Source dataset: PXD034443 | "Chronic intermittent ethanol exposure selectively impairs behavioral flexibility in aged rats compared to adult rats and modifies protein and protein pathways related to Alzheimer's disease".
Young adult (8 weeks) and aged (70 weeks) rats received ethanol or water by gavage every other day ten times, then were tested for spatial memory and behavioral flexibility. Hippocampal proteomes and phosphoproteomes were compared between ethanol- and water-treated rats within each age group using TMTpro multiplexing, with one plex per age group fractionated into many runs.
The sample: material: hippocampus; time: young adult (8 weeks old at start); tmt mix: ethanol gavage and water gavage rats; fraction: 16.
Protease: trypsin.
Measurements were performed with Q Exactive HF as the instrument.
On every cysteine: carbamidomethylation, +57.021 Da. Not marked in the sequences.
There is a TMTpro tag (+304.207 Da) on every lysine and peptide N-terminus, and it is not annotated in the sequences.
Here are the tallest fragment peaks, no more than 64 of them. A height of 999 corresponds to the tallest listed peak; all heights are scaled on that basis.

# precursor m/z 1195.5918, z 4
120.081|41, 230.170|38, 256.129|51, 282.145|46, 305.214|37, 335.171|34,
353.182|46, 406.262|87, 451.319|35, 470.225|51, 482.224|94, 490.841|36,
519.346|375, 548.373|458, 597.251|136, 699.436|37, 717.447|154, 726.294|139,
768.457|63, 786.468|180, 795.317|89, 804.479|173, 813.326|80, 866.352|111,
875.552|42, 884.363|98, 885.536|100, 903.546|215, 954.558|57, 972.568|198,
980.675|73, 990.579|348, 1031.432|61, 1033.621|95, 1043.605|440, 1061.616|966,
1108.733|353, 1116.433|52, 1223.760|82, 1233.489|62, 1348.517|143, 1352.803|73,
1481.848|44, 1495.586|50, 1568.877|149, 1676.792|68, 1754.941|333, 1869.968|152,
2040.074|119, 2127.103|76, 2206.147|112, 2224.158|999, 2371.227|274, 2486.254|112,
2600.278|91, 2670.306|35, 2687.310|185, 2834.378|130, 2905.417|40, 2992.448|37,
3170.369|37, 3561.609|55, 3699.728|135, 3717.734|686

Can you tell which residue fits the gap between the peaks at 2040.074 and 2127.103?
A difference of 87.029 is observed; it matches serine (S), residue mass 87.032.

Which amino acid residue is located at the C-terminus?
Lysine [K].

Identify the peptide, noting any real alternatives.
TLPTSVSAPPSAEDESAFSDDFPSGLDGESEEDGAKPK, firm

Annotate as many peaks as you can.
120.08 is F immonium | 256.13 is int SAP | 282.15 is int PPS | 305.21 is cleaved tag | 353.18 is int SAPP | 406.26 is b1 | 451.32 is y1 | 470.23 is int PSGLD | 482.22 is int PPSAE | 490.84 is y3^2+ | 519.35 is b2 | 548.37 is y2 | 597.25 is int PPSAED | 699.44 is b4-H2O | 717.45 is b4 | 786.47 is b5-H2O | 804.48 is b5 | 875.55 is a6 | 885.54 is b6-H2O | 903.55 is b6 | 972.57 is b7-H2O | 980.68 is y3 | 990.58 is b7 | 1033.62 is a8 | 1043.61 is b8-H2O | 1061.62 is b8 | 1108.73 is y5 | 1223.76 is y6 | 1352.80 is y7 | 1481.85 is y8 | 1568.88 is y9 | 1754.94 is y11 | 1869.97 is y12 | 2040.07 is y14 | 2127.10 is y15 | 2206.15 is y16-H2O | 2224.16 is y16 | 2371.23 is y17 | 2486.25 is y18 | 2670.31 is y20-H2O

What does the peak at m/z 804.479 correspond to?
The peak at m/z 804.479 belongs to b5, i.e. the first 5 residues (TLPTS), charge 1+.

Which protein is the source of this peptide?
Ankyrin 2 (Ank2, F1M5N3), residues 3263 to 3300 (other genes whose proteins hold it: 1).